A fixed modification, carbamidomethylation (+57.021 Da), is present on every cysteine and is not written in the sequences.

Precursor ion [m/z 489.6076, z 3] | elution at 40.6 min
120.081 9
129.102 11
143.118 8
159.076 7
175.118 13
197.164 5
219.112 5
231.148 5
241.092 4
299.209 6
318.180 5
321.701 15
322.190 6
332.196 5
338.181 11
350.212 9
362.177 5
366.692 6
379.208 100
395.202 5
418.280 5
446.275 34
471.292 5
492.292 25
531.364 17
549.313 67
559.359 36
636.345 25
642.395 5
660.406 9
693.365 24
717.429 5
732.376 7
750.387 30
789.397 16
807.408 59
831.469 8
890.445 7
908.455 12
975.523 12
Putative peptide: KVAFITGGGSGIGFR, 99%
Modified residues: none | Theoretical neutral mass: 1465.8041 Da | Matched intensity: 93% | Cleavages seen: 12 of 14 | From protein: Peroxisomal 2,4-dienoyl-CoA reductase [(3E)-enoyl-CoA-producing] (DECR2, Q9NUI1) | Taxon: Homo sapiens
Peaks accounted for:
y3	379.208
y5	549.313
y9	807.408
b5	559.359
b4	446.275
y8	750.387
y4	492.292
y6	636.345
y7	693.365
a5	531.364
y9-H2O	789.397
b6-H2O++	321.701
y1	175.118
y10	908.455
b11	975.523
y7-H2O++	338.181
b7-H2O++	350.212
imm. F	120.081
b6	660.406
b9	831.469
y8-H2O	732.376
int TG	159.076
y10-H2O	890.445
y2	322.190
y8-H2O++	366.692
b3	299.209
int AF	219.112
int AFI	332.196
b6-H2O	642.395
b7	717.429
a4	418.280
int VAF	318.180
y9-H2O++	395.202

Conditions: The biological material was derived from Homo sapiens. The spectra were recorded with HCD fragmentation.